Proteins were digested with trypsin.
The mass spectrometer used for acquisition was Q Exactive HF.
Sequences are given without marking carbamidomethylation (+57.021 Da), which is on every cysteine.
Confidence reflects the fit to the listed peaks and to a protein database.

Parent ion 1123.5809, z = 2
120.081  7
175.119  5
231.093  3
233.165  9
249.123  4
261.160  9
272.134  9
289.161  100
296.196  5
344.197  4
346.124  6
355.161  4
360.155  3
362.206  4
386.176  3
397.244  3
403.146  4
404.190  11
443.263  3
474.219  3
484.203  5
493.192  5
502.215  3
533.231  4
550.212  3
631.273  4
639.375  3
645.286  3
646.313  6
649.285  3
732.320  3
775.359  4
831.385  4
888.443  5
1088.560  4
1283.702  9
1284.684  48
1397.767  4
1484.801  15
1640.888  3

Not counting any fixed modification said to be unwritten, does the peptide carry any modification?
Yes; deamidation on N18.

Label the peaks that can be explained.
| m/z | ion |
|---|---|
| 175.119 | y(1) |
| 289.161 | y(2) |
| 404.190 | y(3) |
| 533.231 | y(4) |
| 646.313 | y(5) |
| 775.359 | y(6) |
| 888.443 | y(7) |
| 1088.560 | y(9) |
| 1284.684 | y(11) |
| 1397.767 | y(12) |
| 1484.801 | y(13) |
| 1640.888 | y(15) |
| 261.160 | b(2) |
| 362.206 | b(3) |
| 272.134 | y(2)-NH3 |
| 386.176 | y(3)-H2O |
| 344.197 | b(3)-H2O |
| 645.286 | b(6)-H2O |
| 831.385 | b(8)-H2O |
| 233.165 | a(2) |
| 249.123 | int FT |
| 346.124 | int TED |
| 397.244 | int VSIP |
| 403.146 | int TEDG |
| 493.192 | int FTED |
| 639.375 | int PVTVIE |
| 120.081 | imm. F |

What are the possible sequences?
{"IFTEDGVSIPVTVIEIEN[+0.9840]NR": "98%"}